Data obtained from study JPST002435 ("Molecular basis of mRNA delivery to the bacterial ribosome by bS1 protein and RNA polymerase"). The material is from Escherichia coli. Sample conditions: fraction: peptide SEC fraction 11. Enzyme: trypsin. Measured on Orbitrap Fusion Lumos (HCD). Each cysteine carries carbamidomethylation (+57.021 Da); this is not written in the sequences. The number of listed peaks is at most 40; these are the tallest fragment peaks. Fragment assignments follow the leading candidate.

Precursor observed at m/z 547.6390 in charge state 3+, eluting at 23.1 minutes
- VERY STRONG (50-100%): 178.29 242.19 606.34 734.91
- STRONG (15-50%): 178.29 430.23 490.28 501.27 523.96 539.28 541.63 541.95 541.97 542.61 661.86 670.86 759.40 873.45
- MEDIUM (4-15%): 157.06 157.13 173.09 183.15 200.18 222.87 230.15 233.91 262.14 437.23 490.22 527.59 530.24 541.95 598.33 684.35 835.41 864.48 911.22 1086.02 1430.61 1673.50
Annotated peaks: 759.40 [y7], 873.45 [y8], 437.23 [y8^2], 501.27 [y9^2], 606.34 [y11^2], 670.86 [y12^2], 734.91 [y13^2], 490.28 [y13^3], 523.96 [y14^3], 173.09 [b2], 430.23 [b4], 242.19 [y2-H2O], 661.86 [y12-H2O^2], 541.63 [p-H2O^3], 541.97 [p-NH3^3], 230.15 [internal TK]
Call: ATKEPIKNE(+14.02)ANNGLK
Match probability: 0.35
Next best: -